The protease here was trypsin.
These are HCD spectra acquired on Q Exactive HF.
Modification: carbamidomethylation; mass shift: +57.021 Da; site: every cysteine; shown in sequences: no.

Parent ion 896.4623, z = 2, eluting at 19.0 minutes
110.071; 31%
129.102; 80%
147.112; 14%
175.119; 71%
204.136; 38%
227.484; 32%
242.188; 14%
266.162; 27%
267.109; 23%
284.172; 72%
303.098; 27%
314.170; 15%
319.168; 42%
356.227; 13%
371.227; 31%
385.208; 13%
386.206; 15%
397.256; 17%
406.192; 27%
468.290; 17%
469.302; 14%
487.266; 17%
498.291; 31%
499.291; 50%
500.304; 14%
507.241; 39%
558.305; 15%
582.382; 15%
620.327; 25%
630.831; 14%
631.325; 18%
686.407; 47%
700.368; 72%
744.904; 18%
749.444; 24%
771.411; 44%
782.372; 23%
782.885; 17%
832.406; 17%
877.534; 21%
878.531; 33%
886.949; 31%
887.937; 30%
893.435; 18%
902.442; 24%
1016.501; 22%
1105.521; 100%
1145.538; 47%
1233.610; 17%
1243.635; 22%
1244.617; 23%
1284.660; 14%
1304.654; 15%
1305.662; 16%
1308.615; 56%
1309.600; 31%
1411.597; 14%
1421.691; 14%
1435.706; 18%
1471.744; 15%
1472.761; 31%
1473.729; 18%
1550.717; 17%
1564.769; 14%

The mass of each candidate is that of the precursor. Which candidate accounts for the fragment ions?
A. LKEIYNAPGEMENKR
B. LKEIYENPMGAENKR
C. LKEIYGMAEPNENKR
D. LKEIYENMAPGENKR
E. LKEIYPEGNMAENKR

Option: D; peptide: LKEIYENMAPGENKR. Match counts for b and y ions: 7 for A, 9 for B, 7 for C, 12 for D and 7 for E.

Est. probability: 0.90
Lower-ranked matches: KLEIYENMAPGENKR (confidence 0.05)
Marked peaks under the best match:
- 175.119: y(1)
- 242.188: b(2)
- 371.227: b(3)
- 386.206: y(7)++
- 700.368: y(6)
- 771.411: y(7)
- 887.937: precursor-NH3++
- 902.442: y(8)
- 1016.501: y(9)
- 1145.538: y(10)
- 1308.615: y(11)
- 1421.691: y(12)
- 1550.717: y(13)